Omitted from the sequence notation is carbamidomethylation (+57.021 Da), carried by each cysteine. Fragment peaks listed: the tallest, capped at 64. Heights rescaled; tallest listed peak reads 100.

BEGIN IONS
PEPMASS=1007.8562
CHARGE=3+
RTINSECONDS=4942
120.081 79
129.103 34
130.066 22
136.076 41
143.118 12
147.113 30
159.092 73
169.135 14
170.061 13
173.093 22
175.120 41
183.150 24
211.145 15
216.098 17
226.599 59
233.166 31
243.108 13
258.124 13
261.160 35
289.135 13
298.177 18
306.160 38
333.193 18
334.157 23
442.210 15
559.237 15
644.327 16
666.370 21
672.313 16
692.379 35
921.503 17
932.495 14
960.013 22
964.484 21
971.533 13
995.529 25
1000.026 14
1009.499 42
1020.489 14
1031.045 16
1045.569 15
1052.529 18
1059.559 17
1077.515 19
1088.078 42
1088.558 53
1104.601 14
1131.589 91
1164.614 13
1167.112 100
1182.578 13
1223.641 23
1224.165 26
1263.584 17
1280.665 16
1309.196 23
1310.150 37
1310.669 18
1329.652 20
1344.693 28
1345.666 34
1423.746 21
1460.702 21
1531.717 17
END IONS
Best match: WFAGNLASGGAAGASSLLFVYSLDYARTR (fairly high)
Modifications: none
Elemental formula: C138H205N37O40
Theoretical neutral mass: 3020.5145 Da
Mass error: +10.7 ppm
Matched intensity: 51%
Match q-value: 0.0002
Observed mass: 3020.547 Da
Assigned peaks: y1 175.120, y5 666.370, y17^2 960.013, y18^2 995.529, y19^2 1031.045, y20^2 1059.559, y21^2 1088.078, y22^2 1131.589, y23^2 1167.112, y24^2 1223.641, y25^2 1280.665, y26^2 1309.196, y27^2 1344.693, b2 334.157, y8-17 964.484, b5-17 559.237, b6-17 672.313, a2 306.160, int(ASG) 216.098, int(LF-28) 233.166, int(AGN) 243.108, int(LF) 261.160, immonium F 120.081, immonium Y 136.076, immonium W 159.092

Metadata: The sample comes from Arabidopsis thaliana. Conditions of this sample: strain: Col-0; genotype: wild type; treatment: 15N metabolic labelling. Peptides were generated by digestion with trypsin. Peptides were fragmented with HCD and the spectra were recorded on Orbitrap Exploris 240.